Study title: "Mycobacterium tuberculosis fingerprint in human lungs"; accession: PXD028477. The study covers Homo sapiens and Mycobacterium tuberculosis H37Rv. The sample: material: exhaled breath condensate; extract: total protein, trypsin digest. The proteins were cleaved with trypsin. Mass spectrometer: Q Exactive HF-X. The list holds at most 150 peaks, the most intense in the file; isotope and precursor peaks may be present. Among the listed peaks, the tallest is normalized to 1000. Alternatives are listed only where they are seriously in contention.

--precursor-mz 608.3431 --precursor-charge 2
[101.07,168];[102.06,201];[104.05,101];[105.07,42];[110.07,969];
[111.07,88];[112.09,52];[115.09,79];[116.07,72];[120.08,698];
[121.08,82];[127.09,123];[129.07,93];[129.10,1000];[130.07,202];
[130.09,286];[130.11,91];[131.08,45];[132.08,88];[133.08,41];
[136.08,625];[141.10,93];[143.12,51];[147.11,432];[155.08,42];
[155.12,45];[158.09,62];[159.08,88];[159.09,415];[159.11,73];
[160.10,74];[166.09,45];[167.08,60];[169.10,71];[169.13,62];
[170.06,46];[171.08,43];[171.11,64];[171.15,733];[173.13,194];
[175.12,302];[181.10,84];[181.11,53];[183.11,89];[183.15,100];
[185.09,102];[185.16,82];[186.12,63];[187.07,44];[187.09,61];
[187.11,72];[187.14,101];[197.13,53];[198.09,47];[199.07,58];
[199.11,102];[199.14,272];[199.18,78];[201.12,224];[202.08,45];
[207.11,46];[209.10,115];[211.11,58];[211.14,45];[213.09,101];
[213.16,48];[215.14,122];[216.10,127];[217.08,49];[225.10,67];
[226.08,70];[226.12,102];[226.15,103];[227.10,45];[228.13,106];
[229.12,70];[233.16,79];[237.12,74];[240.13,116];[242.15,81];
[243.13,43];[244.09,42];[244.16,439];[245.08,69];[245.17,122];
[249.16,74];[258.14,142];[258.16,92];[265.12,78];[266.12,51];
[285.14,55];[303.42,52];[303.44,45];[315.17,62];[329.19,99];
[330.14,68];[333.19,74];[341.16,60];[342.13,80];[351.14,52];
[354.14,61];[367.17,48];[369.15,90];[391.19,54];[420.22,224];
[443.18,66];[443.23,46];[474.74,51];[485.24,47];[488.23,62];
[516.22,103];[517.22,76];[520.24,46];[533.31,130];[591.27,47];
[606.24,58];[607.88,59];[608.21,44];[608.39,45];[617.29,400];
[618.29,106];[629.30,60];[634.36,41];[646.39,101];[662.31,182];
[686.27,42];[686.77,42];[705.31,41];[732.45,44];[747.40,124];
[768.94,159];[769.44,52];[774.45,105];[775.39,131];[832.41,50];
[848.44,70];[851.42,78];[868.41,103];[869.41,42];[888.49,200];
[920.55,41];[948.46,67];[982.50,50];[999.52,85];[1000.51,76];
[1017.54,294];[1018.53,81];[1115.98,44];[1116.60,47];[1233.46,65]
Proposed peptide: VVENGALLSWK (prob. 99%)
Formula: C56H90N14O16
Monoisotopic mass: 1214.6659 Da
Matched intensity: 28%
Backbone bonds with an ion: 9 of 10
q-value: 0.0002
Neutral mass: 1214.672 Da
Stretches of unproven order: G5-A6
Peak labels: {"147.11": "y1", "333.19": "y2", "420.22": "y3", "533.31": "y4", "646.39": "y5", "774.45": "y7", "888.49": "y8", "1017.54": "y9", "1116.60": "y10", "199.14": "b2", "129.10": "y1-18", "130.09": "y1-17", "999.52": "y9-18", "1000.51": "y9-17", "171.15": "a2", "242.15": "internal GAL", "102.06": "immonium E", "159.09": "immonium W", "130.11": "y1-18 isotope", "160.10": "immonium W isotope"}